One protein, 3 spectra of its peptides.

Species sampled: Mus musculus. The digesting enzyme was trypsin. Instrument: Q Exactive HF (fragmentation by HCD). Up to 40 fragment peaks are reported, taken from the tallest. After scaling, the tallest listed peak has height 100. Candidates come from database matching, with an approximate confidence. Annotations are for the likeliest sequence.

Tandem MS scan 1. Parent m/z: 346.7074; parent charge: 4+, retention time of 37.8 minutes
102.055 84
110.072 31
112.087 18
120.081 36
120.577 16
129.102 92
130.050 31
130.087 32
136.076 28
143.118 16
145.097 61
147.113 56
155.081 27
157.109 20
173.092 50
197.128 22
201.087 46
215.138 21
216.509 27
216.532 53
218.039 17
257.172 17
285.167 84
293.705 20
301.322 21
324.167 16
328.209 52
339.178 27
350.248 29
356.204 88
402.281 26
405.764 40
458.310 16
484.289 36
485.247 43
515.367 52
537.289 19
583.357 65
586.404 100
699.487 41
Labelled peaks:
ion	m/z
y1	147.113
y3	402.281
y4	515.367
y5	586.404
y5 2+	293.705
y6	699.487
y6 2+	350.248
b2	285.167
b3	356.204
b4	485.247
y1-H2O	129.102
y1-NH3	130.087
y7-H2O 2+	405.764
b3-NH3	339.178
a2	257.172
a3	328.209
int AE-CO	173.092
int AE	201.087
Imm-E	102.055
Imm-R-NH3	112.087
Candidate: RQAEAELALRVK
Match probability: 99%

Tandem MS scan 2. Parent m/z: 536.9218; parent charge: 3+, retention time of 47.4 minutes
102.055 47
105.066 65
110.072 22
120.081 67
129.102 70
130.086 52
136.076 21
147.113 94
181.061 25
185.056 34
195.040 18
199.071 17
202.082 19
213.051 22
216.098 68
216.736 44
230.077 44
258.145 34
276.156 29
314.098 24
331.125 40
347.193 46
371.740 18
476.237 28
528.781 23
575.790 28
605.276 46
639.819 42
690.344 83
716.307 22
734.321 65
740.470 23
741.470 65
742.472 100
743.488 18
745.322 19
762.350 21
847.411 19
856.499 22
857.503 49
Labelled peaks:
ion	m/z
y1	147.113
y2	276.156
y3	347.193
y4	476.237
y5	605.276
y6	734.321
y7	847.411
y9 2+	575.790
y10 2+	639.819
y11 2+	690.344
b2	230.077
b3	331.125
b6	762.350
y1-H2O	129.102
y1-NH3	130.086
y2-H2O	258.145
y6-H2O	716.307
b2-NH3	213.051
b3-NH3	314.098
b6-NH3	745.322
a2	202.082
int NT	216.098
Imm-E	102.055
Imm-F	120.081
Candidate: DNTQRFLEEEAEK
Match probability: 99%

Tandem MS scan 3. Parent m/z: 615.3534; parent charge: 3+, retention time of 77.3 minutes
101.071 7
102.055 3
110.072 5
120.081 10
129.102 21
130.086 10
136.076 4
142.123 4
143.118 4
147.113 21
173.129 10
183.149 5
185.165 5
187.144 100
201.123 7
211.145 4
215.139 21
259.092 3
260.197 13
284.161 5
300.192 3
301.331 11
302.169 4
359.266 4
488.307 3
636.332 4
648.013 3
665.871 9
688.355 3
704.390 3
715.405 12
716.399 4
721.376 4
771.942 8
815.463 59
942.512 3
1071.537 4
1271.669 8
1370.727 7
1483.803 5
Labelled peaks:
ion	m/z
y1	147.113
y2	260.197
y3	359.266
y4	488.307
y12 2+	665.871
y13 2+	715.405
y14 2+	771.942
y15 2+	815.463
b2	215.139
b3	302.169
y1-H2O	129.102
y1-NH3	130.086
b3-H2O	284.161
a2	187.144
int IS-CO	173.129
int IS	201.123
int EE	259.092
int SLV	300.192
Imm-Q	101.071
Imm-E	102.055
Candidate: TISLVIRSTQGAEEVLK
Match probability: 99%

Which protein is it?
Plectin (Plec, Q9QXS1).